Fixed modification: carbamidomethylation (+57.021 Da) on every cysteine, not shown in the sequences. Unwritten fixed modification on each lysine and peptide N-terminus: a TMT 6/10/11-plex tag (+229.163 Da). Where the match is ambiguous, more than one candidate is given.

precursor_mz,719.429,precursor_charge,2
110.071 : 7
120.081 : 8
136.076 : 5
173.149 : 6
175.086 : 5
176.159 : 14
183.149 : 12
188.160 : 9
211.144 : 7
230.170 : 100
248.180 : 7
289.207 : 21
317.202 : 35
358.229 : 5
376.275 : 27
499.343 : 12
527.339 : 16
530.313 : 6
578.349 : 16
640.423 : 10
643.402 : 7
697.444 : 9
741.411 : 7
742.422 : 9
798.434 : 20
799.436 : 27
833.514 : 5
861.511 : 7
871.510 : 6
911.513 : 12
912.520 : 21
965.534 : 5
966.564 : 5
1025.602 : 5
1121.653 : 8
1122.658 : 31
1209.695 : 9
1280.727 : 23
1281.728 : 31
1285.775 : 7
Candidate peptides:
1. SPILGYW[+15.9949]K [90%]
PTMs: oxidation on W7
Cleavages seen: 6 of 7
Protein match: Glutathione S-transferase class-mu 26 kDa isozyme (P08515)
Protein positions: 2-9
Protein's organism: Schistosoma japonicum
Measured neutral mass: 1436.843 Da
Order not fixed by the main ion series: P2-I3
Interpreted peaks: 376.275 y1 +K, 578.349 y2 +W[+15.9949], 741.411 y3 +Y, 798.434 y4 +G, 911.513 y5 +L, 1121.653 y7 +PI, 317.202 b1 +S, 527.339 b3 +PI, 640.423 b4 +L, 697.444 b5 +G, 289.207 a1, 499.343 a3, 136.076 immonium Y, 230.170 tag ion

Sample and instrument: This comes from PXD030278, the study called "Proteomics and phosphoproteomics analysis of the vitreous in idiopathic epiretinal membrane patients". Derived from Homo sapiens. The study characterizes the vitreous proteome and phosphoproteome of patients with idiopathic epiretinal membrane, compared with patients with idiopathic macular hole as controls, to find fibrosis-related biomarkers and therapeutic targets. Samples were TMT-labelled and pooled, with parallel reaction monitoring used for verification. Sample details: material: vitreous humor. Enzymatic digestion was performed using trypsin. Peptides were fragmented with HCD and the spectra were recorded on Orbitrap Exploris 480.